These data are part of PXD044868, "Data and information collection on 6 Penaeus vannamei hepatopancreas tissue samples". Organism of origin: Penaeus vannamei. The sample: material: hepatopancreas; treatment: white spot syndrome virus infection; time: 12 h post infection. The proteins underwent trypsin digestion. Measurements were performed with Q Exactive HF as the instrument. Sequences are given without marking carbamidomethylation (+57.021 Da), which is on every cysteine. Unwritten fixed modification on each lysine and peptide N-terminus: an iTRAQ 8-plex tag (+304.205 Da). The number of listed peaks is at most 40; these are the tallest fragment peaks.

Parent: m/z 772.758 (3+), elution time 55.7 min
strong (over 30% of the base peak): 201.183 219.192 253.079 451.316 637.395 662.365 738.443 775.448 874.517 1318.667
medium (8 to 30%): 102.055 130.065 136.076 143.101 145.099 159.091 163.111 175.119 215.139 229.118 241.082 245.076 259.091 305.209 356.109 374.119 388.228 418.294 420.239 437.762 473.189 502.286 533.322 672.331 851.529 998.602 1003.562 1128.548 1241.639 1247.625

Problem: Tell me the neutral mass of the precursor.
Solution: First m/z − 1.00728, then × 3: 2315.252 Da.

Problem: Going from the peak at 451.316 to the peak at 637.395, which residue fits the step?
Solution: Between the peaks lies a gap of 186.079, matching tryptophan (W), for which the residue mass is 186.079.

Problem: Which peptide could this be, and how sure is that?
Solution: DLEIVEEDAFLTWK
Probability: 99%

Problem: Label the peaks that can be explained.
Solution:
451.316 → y1
775.448 → b4
662.365 → b3
874.517 → b5
738.443 → y3
637.395 → y2
1318.667 → b9
159.091 → imm W
1003.562 → b6
374.119 → int. EED
1247.625 → b8
851.529 → y4
356.109 → int. EED-H2O
229.118 → int. VE
420.239 → b1
473.189 → int. VEED
102.055 → imm E
259.091 → int. EE
533.322 → b2
241.082 → int. EE-H2O
245.076 → int. ED
998.602 → y5
215.139 → int. LT

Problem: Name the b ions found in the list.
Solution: b1, b2, b3, b4, b5, b6, b8 and b9.

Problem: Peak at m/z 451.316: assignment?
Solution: The peak at m/z 451.316 comes from y1, that is, the last residue (K), charge 1+.